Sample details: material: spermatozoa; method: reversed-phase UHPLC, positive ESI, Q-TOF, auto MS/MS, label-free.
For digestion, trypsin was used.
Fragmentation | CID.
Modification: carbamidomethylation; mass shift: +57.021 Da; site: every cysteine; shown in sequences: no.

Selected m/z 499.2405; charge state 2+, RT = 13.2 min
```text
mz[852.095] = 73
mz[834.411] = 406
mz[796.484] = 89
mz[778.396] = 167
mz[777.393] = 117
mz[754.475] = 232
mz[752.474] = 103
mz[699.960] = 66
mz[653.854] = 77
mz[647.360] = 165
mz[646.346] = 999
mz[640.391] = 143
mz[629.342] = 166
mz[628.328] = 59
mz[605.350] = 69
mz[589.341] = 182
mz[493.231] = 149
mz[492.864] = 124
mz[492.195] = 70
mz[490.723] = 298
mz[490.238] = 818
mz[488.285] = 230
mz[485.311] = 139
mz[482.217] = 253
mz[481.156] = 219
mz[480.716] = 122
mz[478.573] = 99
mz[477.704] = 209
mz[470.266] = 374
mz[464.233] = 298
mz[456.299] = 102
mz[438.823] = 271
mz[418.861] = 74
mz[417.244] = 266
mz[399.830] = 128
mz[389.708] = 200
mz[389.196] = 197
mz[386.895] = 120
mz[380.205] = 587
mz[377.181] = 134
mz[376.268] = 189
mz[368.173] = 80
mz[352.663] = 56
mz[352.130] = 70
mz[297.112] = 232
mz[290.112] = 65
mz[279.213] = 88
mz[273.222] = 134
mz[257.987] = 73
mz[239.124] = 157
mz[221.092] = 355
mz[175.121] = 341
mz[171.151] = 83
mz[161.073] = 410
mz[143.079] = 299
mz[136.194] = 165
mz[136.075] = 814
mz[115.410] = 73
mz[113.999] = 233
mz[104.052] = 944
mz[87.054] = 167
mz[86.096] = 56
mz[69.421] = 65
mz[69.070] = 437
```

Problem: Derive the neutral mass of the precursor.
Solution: From (m/z − 1.00728) × 2 we get 996.466 Da.

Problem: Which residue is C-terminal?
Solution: It is arginine (R).

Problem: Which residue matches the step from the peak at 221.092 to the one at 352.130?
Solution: Between the peaks lies a gap of 131.038, matching methionine (M), for which the residue mass is 131.040.

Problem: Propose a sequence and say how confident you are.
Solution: YGMGTAIER, 99%

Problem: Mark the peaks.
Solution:
| m/z | ion |
|---|---|
| 86.096 | L/I immonium |
| 104.052 | M immonium |
| 136.075 | Y immonium |
| 175.121 | y1 |
| 221.092 | b2 |
| 352.130 | b3 |
| 389.196 | y7²⁺ |
| 417.244 | y3 |
| 470.266 | y4-H2O |
| 488.285 | y4 |
| 490.238 | prec-H2O²⁺ |
| 490.723 | prec-NH3²⁺ |
| 492.195 | b5-H2O |
| 589.341 | y5 |
| 646.346 | y6 |
| 777.393 | y7 |
| 834.411 | y8 |

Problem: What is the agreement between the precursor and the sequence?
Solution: m/z calculated: 499.2422. Resulting error: -3.4 ppm.

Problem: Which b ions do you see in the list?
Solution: b2 and b3.

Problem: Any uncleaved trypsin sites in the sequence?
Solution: Missed sites: 0.

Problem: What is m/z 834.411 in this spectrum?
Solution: Assignment for m/z 834.411: y8, i.e. the last 8 residues (GMGTAIER), charge 1+.